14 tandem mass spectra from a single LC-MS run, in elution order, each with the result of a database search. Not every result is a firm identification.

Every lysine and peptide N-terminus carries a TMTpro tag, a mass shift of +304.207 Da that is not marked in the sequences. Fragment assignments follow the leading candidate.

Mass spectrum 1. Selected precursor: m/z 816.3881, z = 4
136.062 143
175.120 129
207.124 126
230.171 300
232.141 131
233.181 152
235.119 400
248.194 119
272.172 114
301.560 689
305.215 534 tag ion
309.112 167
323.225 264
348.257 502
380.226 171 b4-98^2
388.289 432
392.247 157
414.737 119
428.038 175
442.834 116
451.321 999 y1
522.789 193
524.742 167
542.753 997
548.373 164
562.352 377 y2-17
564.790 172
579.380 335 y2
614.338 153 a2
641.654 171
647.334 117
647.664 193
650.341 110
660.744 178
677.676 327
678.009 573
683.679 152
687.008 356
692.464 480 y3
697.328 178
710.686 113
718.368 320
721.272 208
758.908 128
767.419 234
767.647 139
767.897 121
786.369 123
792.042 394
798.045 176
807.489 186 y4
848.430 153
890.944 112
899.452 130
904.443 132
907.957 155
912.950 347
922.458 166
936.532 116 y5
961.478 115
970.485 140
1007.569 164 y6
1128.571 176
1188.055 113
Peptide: RT(ph)QSS(ph)GQDGRPQEEPHAEDLQK isolated at M+1
Match probability: 0.65
Alternatives: RTQS(ph)S(ph)GQDGRPQEEPHAEDLQK isolated at M+1 (0.20); RT(ph)QS(ph)SGQDGRPQEEPHAEDLQK isolated at M+1 (0.05)
Protein match: Phosphatidylinositol 4-phosphate 5-kinase type-1 gamma (Pip5k1c, O70161); Protein positions: 551-572

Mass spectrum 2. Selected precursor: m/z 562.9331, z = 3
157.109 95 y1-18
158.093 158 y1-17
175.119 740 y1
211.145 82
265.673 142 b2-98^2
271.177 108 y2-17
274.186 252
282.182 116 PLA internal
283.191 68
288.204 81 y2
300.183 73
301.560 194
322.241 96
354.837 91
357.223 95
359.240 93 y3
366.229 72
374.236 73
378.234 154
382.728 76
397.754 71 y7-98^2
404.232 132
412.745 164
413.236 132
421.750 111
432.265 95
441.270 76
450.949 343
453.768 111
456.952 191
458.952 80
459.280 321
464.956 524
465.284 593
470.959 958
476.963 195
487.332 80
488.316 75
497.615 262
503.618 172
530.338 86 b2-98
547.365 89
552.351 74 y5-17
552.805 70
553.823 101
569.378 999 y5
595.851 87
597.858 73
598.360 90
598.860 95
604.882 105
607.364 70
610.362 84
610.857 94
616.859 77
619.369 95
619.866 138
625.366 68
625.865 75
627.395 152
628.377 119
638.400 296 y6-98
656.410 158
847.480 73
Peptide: S(ph)RS(ph)RS(ph)PLAIR
Match probability: 0.95
Elemental formula: C55[13C]7H115N20[15N]2O26P3; Cleavages seen: 4 of 9; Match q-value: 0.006; Protein match: Serine/arginine repetitive matrix protein 2 (Srrm2, Q8BTI8); Protein positions: 1994-2003

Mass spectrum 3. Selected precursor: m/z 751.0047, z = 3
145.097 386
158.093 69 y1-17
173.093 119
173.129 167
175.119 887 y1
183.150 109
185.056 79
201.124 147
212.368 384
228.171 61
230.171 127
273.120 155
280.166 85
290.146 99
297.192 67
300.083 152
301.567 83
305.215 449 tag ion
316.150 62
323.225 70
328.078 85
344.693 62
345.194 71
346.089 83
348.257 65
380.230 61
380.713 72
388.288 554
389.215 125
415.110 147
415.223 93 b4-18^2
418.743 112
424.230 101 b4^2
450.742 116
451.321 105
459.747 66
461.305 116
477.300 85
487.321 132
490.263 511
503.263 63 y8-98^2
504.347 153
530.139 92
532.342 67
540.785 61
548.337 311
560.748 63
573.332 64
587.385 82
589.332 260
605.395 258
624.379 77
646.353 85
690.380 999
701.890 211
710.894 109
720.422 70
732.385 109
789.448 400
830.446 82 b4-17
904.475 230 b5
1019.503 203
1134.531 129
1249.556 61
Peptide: RQEEGY(ph)YS(ph)RLEAER isolated at M+1
Match probability: 0.20
Alternatives: RQEEGYY(ph)S(ph)RLEAER isolated at M+1 (0.15); RQEEGY(ph)Y(ph)SRLEAER isolated at M+1 (0.05); other (0.60)

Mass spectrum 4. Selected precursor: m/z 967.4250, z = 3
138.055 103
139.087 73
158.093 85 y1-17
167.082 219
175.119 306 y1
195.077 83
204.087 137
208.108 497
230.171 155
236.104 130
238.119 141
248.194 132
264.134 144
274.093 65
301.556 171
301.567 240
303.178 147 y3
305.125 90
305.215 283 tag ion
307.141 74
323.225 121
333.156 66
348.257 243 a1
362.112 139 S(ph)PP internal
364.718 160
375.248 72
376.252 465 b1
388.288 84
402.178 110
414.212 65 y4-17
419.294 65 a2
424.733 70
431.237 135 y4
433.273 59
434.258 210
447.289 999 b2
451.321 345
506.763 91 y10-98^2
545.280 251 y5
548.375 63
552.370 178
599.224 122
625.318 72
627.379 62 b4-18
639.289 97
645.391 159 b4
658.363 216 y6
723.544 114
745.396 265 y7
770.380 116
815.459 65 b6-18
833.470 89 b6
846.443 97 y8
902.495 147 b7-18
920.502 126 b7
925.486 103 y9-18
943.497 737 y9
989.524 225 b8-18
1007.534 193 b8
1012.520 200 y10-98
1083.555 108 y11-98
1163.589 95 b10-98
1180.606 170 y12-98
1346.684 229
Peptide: AAPTTSSSSS(ph)PPS(ph)PAS(ph)PTSLNQGAR
Match probability: 0.85
Alternatives: AAPTTSSSS(ph)SPPS(ph)PAS(ph)PTSLNQGAR (0.15)
Elemental formula: C104[13C]7H186N31[15N]2O51P3; Cleavages seen: 14 of 24

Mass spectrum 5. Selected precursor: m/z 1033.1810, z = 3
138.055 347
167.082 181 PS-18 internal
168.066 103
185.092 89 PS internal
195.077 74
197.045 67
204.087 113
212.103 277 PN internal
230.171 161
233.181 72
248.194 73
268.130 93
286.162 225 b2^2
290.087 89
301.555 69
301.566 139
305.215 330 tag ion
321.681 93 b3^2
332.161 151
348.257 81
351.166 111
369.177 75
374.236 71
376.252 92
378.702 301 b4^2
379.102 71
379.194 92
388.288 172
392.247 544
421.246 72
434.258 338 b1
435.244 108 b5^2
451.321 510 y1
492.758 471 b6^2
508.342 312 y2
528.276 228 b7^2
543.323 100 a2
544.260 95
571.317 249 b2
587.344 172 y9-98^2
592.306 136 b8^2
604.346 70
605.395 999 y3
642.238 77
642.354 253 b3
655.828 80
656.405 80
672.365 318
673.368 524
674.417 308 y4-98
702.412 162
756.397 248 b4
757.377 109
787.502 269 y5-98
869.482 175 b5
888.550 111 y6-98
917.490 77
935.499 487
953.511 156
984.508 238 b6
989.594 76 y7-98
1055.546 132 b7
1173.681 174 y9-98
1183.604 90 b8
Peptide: EHANIDAQSGSQAPNPSTTIS(ph)PGK isolated at M+2
Match probability: 0.98
Elemental formula: C115[13C]14H210N33[15N]4O48P; Cleavages seen: 11 of 23; Protein match: NAD-dependent protein deacetylase sirtuin-2 (Sirt2, Q8VDQ8); Protein positions: 348-371

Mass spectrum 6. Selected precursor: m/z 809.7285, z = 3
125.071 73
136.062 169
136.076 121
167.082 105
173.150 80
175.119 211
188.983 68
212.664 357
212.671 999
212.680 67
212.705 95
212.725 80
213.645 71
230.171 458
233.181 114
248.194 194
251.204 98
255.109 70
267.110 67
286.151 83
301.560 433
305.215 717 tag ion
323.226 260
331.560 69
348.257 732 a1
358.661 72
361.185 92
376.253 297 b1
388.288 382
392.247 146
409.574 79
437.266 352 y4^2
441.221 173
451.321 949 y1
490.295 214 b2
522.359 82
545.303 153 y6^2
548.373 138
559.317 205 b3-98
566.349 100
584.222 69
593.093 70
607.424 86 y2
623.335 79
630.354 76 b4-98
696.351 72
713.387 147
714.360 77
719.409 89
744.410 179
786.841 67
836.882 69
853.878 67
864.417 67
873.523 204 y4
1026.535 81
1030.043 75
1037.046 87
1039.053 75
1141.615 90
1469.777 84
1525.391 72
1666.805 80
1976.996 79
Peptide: ANS(ph)ALS(ph)LTDTDHERK isolated at M+1
Match probability: 0.75
Alternatives: ANS(ph)ALSLT(ph)DTDHERK isolated at M+1 (0.15)
Protein match: Teneurin-1 (Tenm1, Q9WTS4); Protein positions: 140-154

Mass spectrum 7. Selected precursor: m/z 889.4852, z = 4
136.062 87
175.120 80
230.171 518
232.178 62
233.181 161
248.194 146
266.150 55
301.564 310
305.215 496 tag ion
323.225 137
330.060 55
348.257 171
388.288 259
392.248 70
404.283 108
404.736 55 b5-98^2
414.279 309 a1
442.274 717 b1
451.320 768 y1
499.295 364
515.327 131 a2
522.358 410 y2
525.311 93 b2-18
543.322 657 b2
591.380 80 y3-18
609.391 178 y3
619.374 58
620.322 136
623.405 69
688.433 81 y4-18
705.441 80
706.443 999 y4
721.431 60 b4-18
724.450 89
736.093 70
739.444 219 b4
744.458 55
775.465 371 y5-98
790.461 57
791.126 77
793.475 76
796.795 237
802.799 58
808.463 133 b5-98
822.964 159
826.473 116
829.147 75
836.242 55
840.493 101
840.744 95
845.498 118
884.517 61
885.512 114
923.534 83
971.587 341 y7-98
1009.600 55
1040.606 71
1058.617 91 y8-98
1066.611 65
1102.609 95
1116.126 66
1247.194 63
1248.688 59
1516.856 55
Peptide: HTPVS(ph)PSSKNEKLSPVS(ph)PSAK isolated at M+1
Match probability: 0.70
Alternatives: HTPVSPS(ph)SKNEKLSPVS(ph)PSAK isolated at M+1 (0.10); HTPVSPSS(ph)KNEKLSPVS(ph)PSAK isolated at M+1 (0.10)
Protein match: Ankyrin-2 (Ank2, Q8C8R3); Protein positions: 1803-1823

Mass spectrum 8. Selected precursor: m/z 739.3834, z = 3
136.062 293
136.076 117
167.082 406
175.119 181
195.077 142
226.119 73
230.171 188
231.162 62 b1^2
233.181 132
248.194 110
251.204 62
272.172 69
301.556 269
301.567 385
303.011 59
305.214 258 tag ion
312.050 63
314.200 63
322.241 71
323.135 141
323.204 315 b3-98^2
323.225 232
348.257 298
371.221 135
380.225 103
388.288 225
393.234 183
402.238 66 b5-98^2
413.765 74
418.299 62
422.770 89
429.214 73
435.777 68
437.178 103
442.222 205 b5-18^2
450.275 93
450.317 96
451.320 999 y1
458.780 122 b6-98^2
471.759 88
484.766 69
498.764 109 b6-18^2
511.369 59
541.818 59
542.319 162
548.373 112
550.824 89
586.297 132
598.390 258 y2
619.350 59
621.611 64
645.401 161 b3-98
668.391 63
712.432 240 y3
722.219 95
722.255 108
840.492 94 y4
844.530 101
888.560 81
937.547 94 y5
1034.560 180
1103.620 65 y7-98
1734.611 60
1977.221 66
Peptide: RTT(ph)GTLPS(ph)PQNFK isolated at M+1
Match probability: 0.35
Alternatives: RTT(ph)GT(ph)LPSPQNFK isolated at M+1 (0.30); RT(ph)TGTLPS(ph)PQNFK isolated at M+1 (0.15); RT(ph)TGT(ph)LPSPQNFK isolated at M+1 (0.10)
Protein match: MAGUK p55 subfamily member 3 (Mpp3, O88910); Protein positions: 300-312

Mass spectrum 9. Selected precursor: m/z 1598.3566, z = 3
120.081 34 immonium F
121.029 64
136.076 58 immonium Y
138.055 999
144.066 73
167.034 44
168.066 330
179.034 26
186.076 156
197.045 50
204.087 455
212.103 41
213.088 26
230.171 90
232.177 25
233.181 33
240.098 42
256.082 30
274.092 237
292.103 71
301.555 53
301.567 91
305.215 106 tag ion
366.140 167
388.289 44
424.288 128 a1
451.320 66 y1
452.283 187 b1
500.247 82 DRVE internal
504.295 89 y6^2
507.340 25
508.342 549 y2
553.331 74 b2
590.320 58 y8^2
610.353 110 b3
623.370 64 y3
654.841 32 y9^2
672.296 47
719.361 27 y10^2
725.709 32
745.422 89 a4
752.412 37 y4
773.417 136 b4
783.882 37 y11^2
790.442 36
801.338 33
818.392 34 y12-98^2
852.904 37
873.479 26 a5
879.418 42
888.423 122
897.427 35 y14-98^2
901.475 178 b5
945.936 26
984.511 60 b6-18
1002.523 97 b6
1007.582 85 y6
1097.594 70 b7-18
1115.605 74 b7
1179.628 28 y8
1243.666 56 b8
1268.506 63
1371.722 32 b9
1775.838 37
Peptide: FTGYQTIQQQS(ph)SSETEGEGGNTADASS(ph)EEEGDRVEDGK isolated at M+1
Match probability: 0.20
Alternatives: FTGYQTIQQQSS(ph)SETEGEGGNTADASS(ph)EEEGDRVEDGK isolated at M+1 (0.15); FTGYQTIQQQSSS(ph)ETEGEGGNTADASS(ph)EEEGDRVEDGK isolated at M+1 (0.15); FTGYQTIQQQSSSET(ph)EGEGGNTADASS(ph)EEEGDRVEDGK isolated at M+1 (0.10); other (0.40)

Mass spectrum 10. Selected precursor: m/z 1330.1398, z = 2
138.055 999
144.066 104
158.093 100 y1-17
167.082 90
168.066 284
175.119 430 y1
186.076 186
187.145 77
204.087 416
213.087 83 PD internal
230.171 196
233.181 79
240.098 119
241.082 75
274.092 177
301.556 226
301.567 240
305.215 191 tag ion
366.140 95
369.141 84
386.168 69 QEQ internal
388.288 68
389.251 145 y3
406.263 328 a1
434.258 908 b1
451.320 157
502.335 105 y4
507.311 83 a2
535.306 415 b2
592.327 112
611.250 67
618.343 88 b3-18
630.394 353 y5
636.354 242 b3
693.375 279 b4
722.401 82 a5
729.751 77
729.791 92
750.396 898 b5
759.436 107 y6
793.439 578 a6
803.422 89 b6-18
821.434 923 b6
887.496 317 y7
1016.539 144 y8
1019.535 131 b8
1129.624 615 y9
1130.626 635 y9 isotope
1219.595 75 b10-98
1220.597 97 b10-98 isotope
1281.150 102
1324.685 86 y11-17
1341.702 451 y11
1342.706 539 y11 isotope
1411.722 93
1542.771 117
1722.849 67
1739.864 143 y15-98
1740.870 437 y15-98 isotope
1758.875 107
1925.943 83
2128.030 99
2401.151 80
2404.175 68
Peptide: ETTGGAPTMS(ph)PDLEQEQLTIR isolated at M+1
Match probability: 0.98
Elemental formula: C102[13C]7H182N27[15N]2O43PS; Cleavages seen: 16 of 20; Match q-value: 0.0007; Protein match: Reticulon-3 (Rtn3, Q9ES97); Protein positions: 664-684

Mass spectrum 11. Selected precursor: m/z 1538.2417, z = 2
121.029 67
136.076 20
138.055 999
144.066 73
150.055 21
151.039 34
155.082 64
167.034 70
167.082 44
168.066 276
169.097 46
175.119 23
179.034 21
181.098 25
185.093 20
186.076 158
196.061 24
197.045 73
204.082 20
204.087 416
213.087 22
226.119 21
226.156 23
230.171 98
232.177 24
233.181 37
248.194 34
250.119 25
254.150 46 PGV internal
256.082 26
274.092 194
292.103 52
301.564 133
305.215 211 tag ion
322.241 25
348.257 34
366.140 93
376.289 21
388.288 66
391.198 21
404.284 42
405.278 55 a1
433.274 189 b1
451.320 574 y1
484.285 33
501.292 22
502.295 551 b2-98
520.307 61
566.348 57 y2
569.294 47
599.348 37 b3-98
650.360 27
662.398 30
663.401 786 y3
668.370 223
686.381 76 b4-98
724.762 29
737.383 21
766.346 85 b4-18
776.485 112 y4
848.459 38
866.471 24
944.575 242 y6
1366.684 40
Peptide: QS(ph)PSPTLEEEPGVLS(ph)DPALPDK isolated at M+1
Match probability: 0.50
Alternatives: QSPS(ph)PTLEEEPGVLS(ph)DPALPDK isolated at M+1 (0.25); other (0.25)

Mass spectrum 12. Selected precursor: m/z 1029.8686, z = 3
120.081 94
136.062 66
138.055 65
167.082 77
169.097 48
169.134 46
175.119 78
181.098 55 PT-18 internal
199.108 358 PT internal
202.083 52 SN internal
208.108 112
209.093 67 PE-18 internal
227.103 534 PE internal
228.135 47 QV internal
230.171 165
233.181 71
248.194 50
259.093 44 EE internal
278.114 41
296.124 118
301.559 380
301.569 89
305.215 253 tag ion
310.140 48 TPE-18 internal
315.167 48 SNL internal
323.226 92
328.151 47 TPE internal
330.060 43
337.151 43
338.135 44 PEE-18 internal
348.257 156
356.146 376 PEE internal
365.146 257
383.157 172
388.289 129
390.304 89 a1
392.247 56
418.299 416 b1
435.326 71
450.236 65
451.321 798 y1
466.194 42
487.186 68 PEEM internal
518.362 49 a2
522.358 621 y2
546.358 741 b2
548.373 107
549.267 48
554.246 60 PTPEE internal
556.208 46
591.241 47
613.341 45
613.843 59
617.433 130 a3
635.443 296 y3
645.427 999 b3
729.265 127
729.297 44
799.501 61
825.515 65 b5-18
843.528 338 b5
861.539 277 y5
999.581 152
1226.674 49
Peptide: LQVPTPEEMSNLTPESS(ph)PELAK isolated at M+2
Match probability: 0.50
Alternatives: LQVPTPEEMSNLT(ph)PESSPELAK isolated at M+2 (0.15); LQVPTPEEMSNLTPES(ph)SPELAK isolated at M+2 (0.10); LQVPT(ph)PEEMSNLTPESSPELAK isolated at M+2 (0.05); other (0.20)
Protein match: Serine/threonine-protein kinase BRSK2 (Brsk2, Q69Z98); Protein positions: 498-519

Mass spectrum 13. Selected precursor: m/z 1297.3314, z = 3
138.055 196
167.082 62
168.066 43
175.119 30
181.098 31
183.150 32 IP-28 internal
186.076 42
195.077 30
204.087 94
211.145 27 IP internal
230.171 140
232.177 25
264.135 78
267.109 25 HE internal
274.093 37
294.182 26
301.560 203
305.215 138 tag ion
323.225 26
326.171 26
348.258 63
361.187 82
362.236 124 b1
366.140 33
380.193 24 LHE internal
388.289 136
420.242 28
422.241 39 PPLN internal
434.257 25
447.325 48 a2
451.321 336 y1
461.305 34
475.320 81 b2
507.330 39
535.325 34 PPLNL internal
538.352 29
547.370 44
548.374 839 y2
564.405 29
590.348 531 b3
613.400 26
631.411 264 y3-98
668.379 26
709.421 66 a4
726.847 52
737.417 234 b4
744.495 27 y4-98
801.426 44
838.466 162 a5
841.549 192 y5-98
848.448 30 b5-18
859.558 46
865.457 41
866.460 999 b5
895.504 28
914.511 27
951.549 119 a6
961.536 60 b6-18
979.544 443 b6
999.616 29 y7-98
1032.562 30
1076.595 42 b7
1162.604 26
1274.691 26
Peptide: GLDFEIPPPS(ph)PPLNLHELSGPAEGTPLT(ph)PK isolated at M+1
Match probability: 0.55
Alternatives: GLDFEIPPPSPPLNLHELS(ph)GPAEGTPLT(ph)PK isolated at M+1 (0.20); GLDFEIPPPS(ph)PPLNLHELSGPAEGT(ph)PLTPK isolated at M+1 (0.05); other (0.20)
Protein match: SRC kinase signaling inhibitor 1 (Srcin1, Q9QWI6); Protein positions: 924-953

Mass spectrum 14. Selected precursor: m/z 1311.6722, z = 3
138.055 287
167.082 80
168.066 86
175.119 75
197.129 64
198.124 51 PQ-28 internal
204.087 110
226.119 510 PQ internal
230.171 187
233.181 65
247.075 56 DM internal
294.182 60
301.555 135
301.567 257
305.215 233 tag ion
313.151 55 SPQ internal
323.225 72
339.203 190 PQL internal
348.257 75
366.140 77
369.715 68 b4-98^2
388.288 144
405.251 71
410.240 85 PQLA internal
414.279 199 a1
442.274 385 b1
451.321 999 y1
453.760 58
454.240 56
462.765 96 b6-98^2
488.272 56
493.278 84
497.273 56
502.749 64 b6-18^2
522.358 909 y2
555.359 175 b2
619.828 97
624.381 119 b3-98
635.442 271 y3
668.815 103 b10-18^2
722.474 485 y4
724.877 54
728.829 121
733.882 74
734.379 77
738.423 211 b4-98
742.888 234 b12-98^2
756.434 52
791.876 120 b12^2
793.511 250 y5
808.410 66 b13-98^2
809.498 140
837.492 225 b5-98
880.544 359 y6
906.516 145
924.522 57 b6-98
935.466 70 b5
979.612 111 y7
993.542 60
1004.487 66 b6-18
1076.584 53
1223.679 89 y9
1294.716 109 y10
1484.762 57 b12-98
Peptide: HLS(ph)NVSSTGSIDMVDSPQLATLADEVSASLAK isolated at M+1
Match probability: 0.95
Elemental formula: C152[13C]14H278N39[15N]4O61PS; Cleavages seen: 13 of 31; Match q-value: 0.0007; Protein match: Microtubule-associated protein tau (Mapt, P10637); Protein positions: 699-730

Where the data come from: The analysed material came from Mus musculus. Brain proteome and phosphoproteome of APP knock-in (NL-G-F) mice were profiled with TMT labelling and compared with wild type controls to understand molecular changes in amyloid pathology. enzyme=trypsin. These are HCD spectra acquired on Q Exactive HF.